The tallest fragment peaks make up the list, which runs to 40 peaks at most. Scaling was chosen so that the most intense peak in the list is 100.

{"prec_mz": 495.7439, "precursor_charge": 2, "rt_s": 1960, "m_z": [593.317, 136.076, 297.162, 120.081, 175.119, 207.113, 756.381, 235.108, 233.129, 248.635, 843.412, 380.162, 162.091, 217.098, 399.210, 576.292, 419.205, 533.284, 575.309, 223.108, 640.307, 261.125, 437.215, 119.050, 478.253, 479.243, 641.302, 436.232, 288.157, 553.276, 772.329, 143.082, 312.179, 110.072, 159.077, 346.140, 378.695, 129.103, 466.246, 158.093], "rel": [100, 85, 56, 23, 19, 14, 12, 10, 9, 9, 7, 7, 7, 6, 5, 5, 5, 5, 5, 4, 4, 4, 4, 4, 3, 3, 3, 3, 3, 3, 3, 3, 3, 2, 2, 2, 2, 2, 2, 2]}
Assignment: FSYPPSHR, probability 0.99
Elemental formula: C46H63N13O12
Precursor error: +1.3 ppm
Backbone bonds with an ion: 7 of 7
Order not fixed by the main ion series: none
Marked peaks: 110.072 [immonium H] | 120.081 [immonium F] | 136.076 [immonium Y] | 158.093 [y1-NH3] | 175.119 [y1] | 207.113 [a2] | 217.098 [b2-H2O] | 233.129 [int. YP-CO] | 235.108 [b2] | 248.635 [y4 2+] | 261.125 [int. YP] | 288.157 [y5-H2O 2+] | 297.162 [y5 2+] | 312.179 [y2] | 378.695 [y6 2+] | 380.162 [b3-H2O] | 399.210 [y3] | 419.205 [int. PPSH] | 478.253 [y4-H2O] | 575.309 [y5-H2O] | 576.292 [y5-NH3] | 593.317 [y5] | 756.381 [y6] | 843.412 [y7]

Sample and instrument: Organism(s): Homo sapiens. For digestion, trypsin was used. Fragmentation was done with HCD.